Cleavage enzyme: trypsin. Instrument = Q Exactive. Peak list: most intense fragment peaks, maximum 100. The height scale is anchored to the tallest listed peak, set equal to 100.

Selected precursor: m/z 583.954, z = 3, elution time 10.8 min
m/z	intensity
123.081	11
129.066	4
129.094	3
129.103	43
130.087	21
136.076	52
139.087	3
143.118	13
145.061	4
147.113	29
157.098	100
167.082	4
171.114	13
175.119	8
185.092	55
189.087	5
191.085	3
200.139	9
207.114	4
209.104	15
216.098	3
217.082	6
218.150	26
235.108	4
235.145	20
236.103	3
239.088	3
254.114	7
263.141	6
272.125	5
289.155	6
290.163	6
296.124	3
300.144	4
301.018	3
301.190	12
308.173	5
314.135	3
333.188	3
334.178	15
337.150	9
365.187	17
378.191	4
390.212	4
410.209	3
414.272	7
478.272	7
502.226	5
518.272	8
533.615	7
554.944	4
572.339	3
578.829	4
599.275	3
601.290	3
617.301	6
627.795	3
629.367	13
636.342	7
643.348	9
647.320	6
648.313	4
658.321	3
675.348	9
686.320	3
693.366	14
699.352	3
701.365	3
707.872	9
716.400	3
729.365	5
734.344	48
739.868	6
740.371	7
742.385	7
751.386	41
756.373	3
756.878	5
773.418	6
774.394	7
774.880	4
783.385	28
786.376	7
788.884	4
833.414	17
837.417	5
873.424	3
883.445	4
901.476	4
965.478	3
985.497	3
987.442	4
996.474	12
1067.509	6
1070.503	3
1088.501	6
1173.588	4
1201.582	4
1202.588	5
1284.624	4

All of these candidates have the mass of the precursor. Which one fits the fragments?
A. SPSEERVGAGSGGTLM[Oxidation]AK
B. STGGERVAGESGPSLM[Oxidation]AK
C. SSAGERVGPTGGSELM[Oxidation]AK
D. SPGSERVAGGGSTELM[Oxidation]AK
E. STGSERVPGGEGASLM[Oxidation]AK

Choice A, SPSEERVGAGSGGTLM[Oxidation]AK.

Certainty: confident, 99%
Assignments: 157.098 is a2+ | 185.092 is b2+ | 129.103 is y1-H2O+ | 751.386 is y16-CH4SO++ | 147.113 is y1+ | 783.385 is y16++ | 218.150 is y2+ | 130.087 is y1-NH3+ | 365.187 is y3+ | 693.366 is y7+ | 629.367 is y7-CH4SO+ | 301.190 is y3-CH4SO+ | 643.348 is y14-CH4SO++ | 675.348 is y14++ | 707.872 is y15-CH4SO++ | 200.139 is y2-H2O+ | 740.371 is y15++ isotope | 254.114 is b3-H2O+ | 478.272 is y4+ | 414.272 is y4-CH4SO+ | 636.342 is y6+ | 739.868 is y15++ | 773.418 is y9-CH4SO+ | 290.163 is y5++ | 502.226 is internal SEER | 837.417 is y9+ | 272.125 is b3+ | 554.944 is y17+++ | 774.880 is y16-NH3++ | 901.476 is y11-CH4SO+ | 167.082 is b2-H2O+ | 965.478 is y11+ | 686.320 is b6+ | 627.795 is b14-H2O++ | 314.135 is internal PSE | 716.400 is y8-CH4SO+ | 658.321 is a6+ | 572.339 is y6-CH4SO+ | 410.209 is y9-H2O++ | 296.124 is internal PSE-H2O | 216.098 is internal AGS
Probable second peptide in the scan: VAYVSEQGSAR, charge 2, m/z 583.80; its peaks: 171.114 is b2+ | 175.119 is y1+ | 333.188 is y3+ | 334.178 is b3+ | 390.212 is y4+ | 518.272 is y5+ | 734.344 is y7+ | 833.414 is y8+ | 996.474 is y9+ | 1067.509 is y10+